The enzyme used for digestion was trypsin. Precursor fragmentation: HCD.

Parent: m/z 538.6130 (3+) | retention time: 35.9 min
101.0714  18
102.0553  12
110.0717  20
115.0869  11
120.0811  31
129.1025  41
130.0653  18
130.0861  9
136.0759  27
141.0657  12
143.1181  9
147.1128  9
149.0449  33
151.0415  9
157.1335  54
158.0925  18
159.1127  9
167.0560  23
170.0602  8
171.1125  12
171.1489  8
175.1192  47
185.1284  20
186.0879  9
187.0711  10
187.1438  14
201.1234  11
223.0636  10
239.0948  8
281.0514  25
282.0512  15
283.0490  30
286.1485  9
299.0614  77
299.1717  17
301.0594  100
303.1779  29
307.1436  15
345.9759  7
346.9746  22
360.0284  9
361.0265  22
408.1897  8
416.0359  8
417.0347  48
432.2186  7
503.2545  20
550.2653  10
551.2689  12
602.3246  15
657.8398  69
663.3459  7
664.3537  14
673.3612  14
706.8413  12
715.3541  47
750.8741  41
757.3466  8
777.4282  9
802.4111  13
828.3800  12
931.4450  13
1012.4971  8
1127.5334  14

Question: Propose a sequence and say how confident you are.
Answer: LAN(+0.98)GLGREEAVAEGAR
Confidence in the match: high, 99%
Alternatives: n/a

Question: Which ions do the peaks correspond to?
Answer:
657.8398 y_13^2
157.1335 a_2
175.1192 y_1
715.3541 y_14^2
750.8741 y_15^2
303.1779 y_3
503.2545 y_5
185.1284 b_2
158.0925 y_1-NH3
602.3246 y_6
673.3612 y_7
1127.5334 y_11-NH3
931.4450 y_9
802.4111 y_8
706.8413 y_14-NH3^2
102.0553 E immonium
286.1485 y_3-NH3
1012.4971 b_10
432.2186 y_4

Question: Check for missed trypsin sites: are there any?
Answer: Cleavage was missed after R7, for a total of 1.